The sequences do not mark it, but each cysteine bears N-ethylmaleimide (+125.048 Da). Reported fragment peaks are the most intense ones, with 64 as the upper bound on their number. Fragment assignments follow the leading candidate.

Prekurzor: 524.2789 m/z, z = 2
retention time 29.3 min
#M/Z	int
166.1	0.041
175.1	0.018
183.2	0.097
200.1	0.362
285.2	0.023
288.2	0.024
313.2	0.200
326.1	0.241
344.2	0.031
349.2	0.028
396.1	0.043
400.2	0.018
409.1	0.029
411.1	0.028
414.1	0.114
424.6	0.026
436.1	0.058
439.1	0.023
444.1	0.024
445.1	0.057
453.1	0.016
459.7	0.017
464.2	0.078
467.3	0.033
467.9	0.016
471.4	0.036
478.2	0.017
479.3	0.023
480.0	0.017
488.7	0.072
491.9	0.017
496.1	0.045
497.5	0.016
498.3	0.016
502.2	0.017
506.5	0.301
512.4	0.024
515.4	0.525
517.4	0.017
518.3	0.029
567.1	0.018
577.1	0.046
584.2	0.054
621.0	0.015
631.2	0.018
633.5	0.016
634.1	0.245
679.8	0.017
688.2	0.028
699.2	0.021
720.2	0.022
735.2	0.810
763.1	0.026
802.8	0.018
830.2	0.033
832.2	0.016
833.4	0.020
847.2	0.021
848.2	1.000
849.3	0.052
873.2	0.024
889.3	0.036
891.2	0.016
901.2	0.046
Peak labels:
ion	m/z
y8	848.2
y7	735.2
p-H2O^2	515.4
b2 or y2-H2O	200.1
y6	634.1
b3	313.2
b4	414.1
b2-NH3	183.2
y4	464.2
y9^2	488.7
b6	584.2
y8+i	849.3
b9	901.2
y5	577.1
b4-H2O	396.1
y3	349.2
a3	285.2
b7	699.2
Assignment: AQITGLDMAK
Conf.: confident
Alternatives: none close
Modifications: none
Error: +0.2 ppm
Cleavages seen: 8 of 9
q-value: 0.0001
Stretches of unproven order: M8-A9

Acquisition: Peptides were generated by digestion with trypsin. Fragmentation by CID; spectra measured on Orbitrap Fusion Lumos. Low-resolution MS/MS; allow 0.5 m/z on fragment masses.